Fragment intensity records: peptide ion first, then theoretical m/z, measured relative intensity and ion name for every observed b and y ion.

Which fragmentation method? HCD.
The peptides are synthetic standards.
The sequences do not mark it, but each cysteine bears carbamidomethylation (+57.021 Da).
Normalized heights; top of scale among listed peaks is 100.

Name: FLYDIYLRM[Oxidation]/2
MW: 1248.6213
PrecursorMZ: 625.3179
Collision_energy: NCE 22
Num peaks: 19
166.053 7 y1
261.160 53 b2
322.154 12 y2
356.197 1 y5 2+
424.223 9 b3
435.238 11 y3
495.242 19 y7 2+
539.250 17 b4
542.795 2 b8 2+
551.784 4 y8 2+
598.302 43 y4
652.334 12 b5
711.386 19 y5
815.397 5 b6
826.413 38 y6
928.482 3 b7
989.476 100 y7
1084.583 8 b8
1102.560 4 y8

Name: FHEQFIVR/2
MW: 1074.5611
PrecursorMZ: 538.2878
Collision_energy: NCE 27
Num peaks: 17
175.119 9 y1
274.187 4 y2
285.135 77 b2
387.271 3 y3
396.224 1 y6 2+
401.698 1 b6 2+
414.177 15 b3
451.232 1 b7 2+
464.754 100 y7 2+
534.340 9 y4
542.236 3 b4
662.398 18 y5
689.304 2 b5
791.441 64 y6
802.388 2 b6
901.457 1 b7
928.500 1 y7

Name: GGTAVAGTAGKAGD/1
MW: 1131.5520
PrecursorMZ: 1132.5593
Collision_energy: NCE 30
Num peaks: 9
287.135 27 b4
386.203 37 b5
390.198 33 y4
447.220 49 y5
518.257 50 y6
619.305 33 y7
676.326 80 y8
747.363 92 y9
942.500 100 b12

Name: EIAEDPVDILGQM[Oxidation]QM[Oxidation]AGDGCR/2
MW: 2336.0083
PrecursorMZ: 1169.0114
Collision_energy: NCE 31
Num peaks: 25
175.119 16 y1
243.134 33 b2
314.171 18 b3
335.150 7 y2
392.171 88 y3
443.214 8 b4
507.198 18 y4
558.241 30 b5
564.219 46 y5
635.257 38 y6
655.293 4 b6
678.279 2 y12 2+
754.362 17 b7
869.389 28 b8
890.395 36 y16 2+
910.351 22 y8
982.473 32 b9
1057.386 28 y9
1095.557 12 b10
1152.578 3 b11
1185.445 11 y10
1242.466 100 y11
1355.550 46 y12
1468.634 13 y13
1583.661 9 y14

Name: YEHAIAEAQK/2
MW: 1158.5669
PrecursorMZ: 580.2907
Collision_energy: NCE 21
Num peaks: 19
147.113 4 y1
275.171 1 y2
293.113 6 b2
346.208 6 y3
430.172 16 b3
434.238 100 y8 2+
475.251 4 y4
498.759 6 y9 2+
501.209 14 b4
507.238 1 b9 2+
546.288 14 y5
614.293 11 b5
659.372 18 y6
685.330 4 b6
730.409 22 y7
814.373 6 b7
867.468 13 y8
885.410 3 b8
1013.469 6 b9

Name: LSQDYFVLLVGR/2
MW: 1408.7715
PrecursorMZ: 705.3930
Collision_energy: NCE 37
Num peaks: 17
175.119 33 y1
201.123 42 b2
232.140 43 y2
329.182 2 b3
331.209 33 y3
444.209 11 b4
444.293 52 y4
557.377 85 y5
607.272 1 b5
656.445 84 y6
754.341 1 b6
803.514 100 y7
853.409 1 b7
966.577 70 y8
1081.604 67 y9
1209.663 17 y10
1296.695 15 y11

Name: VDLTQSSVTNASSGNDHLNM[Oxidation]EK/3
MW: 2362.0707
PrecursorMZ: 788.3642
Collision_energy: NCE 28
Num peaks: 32
147.113 4 y1
212.099 3 y3 2+
215.103 32 b2
276.155 2 y2
328.187 28 b3
423.191 6 y3
429.234 26 b4
537.234 15 y4
537.238 15 y9 2+
557.293 8 b5
580.754 3 y10 2+
624.270 11 y11 2+
644.325 5 b6
650.318 5 y5
659.788 10 y12 2+
716.810 16 y13 2+
767.334 56 y14 2+
787.377 9 y6
816.868 24 y15 2+
860.384 45 y16 2+
902.404 4 y7
903.900 100 y17 2+
967.929 32 y18 2+
1018.453 45 y19 2+
1073.468 9 y9
1074.995 8 y20 2+
1132.508 8 y21 2+
1160.500 10 y10
1247.532 15 y11
1318.569 4 y12
1432.612 6 y13
1533.660 6 y14